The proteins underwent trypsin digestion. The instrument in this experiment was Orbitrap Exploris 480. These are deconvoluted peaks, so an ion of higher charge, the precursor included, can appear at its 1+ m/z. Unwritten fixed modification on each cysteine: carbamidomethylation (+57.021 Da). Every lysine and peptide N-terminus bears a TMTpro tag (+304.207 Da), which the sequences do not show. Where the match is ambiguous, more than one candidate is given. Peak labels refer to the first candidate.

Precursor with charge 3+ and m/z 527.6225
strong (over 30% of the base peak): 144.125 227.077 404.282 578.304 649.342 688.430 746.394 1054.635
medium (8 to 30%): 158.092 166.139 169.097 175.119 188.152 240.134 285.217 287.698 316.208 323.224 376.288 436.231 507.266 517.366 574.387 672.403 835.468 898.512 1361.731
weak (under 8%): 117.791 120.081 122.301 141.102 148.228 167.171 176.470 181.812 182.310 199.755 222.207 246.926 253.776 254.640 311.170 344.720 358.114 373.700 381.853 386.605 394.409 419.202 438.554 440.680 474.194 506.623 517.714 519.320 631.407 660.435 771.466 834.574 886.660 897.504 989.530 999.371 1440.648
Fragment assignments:
175.119 → y1
436.231 → y4
507.266 → y5
578.304 → y6
649.342 → y7
746.394 → y8
373.700 → y8++
404.282 → b1
517.366 → b2
574.387 → b3
631.407 → b4
688.430 → b5
835.468 → b6
158.092 → y1-NH3
419.202 → y4-NH3
771.466 → b6-CH4SO
376.288 → a1
660.435 → a5
141.102 → int. PA-CO
169.097 → int. PA
240.134 → int. PAA
311.170 → int. PAAA
120.081 → imm(F)
Peptide: VIGGGM[Oxidation]PAAAFGGR (confident, 99%)
Elemental formula: C63[13C]7H114N18[15N]2O19S | Precursor error: -0.5 ppm | Matched intensity: 56% | Neutral mass: 1579.846 Da | Residues the ladder does not order: F11-G13